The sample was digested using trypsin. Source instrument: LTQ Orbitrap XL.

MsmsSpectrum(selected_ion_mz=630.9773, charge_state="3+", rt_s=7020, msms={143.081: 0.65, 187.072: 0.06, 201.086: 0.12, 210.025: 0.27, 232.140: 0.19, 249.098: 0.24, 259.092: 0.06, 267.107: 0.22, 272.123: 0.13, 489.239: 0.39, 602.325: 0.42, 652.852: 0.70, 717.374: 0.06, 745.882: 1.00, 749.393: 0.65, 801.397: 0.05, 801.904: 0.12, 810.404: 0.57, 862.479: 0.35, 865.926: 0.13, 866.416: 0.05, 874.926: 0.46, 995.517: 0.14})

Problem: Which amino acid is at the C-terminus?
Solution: Arginine (R)

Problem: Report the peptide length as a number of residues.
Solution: Residues: 18.

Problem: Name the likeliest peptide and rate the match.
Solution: AAEEGEGAADKLFIQEGR
Match probability: 99%

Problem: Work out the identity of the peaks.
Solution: 143.081 -> b2; 187.072 -> internal EG; 201.086 -> internal AE; 232.140 -> y2; 259.092 -> internal EE; 272.123 -> b3; 489.239 -> y4; 602.325 -> y5; 652.852 -> y12^2; 717.374 -> y13^2; 745.882 -> y14^2; 749.393 -> y6; 801.397 -> y15-H2O^2; 810.404 -> y15^2; 862.479 -> y7; 865.926 -> y16-H2O^2; 866.416 -> y16-NH3^2; 874.926 -> y16^2

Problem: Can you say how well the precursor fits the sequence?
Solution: Against the calculated m/z of 630.9779, the error is -1.0 ppm.